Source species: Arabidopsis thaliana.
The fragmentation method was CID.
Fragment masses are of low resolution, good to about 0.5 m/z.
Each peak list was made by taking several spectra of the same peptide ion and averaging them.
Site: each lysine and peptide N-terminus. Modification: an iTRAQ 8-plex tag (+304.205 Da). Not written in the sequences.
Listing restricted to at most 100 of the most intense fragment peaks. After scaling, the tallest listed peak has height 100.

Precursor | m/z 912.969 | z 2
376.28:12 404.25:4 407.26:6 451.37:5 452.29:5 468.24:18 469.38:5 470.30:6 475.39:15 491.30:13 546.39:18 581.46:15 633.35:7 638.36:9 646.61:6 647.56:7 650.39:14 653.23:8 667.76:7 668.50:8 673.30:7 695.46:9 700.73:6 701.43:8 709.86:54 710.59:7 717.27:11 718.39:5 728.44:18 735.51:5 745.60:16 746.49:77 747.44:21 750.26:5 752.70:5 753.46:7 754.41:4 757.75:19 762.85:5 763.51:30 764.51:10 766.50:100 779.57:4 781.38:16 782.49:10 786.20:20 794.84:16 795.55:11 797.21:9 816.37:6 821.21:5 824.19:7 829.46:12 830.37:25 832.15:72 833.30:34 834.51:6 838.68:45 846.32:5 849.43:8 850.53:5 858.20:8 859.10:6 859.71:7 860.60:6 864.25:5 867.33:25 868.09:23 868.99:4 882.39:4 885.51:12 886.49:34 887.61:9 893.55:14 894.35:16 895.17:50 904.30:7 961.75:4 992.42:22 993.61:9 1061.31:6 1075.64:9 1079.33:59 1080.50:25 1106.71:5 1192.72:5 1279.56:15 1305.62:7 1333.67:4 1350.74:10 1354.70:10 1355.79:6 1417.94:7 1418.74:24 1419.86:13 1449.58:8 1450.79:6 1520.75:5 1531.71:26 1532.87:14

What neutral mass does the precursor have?
The neutral mass is 1823.923 Da, from (m/z − 1.00728) × 2.

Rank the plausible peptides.
1. AVASISAGNDDLIGSM (99%)

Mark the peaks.
376.28 is b_1, 407.26 is y_4, 475.39 is b_2, 546.39 is b_3, 633.35 is b_4, 728.44 is b_5-H2O, 746.49 is b_5, 747.44 is b_5 isotope, 750.26 is y_7, 846.32 is y_8-H2O, 886.49 is b_7-H2O, 887.61 is b_7-H2O isotope, 992.42 is y_10, 993.61 is y_10 isotope, 1075.64 is b_9, 1079.33 is y_11, 1080.50 is y_11 isotope, 1279.56 is y_13, 1305.62 is b_11, 1333.67 is y_14-NH3, 1350.74 is y_14, 1418.74 is b_12, 1419.86 is b_12 isotope, 1449.58 is y_15, 1531.71 is b_13, 1532.87 is b_13 isotope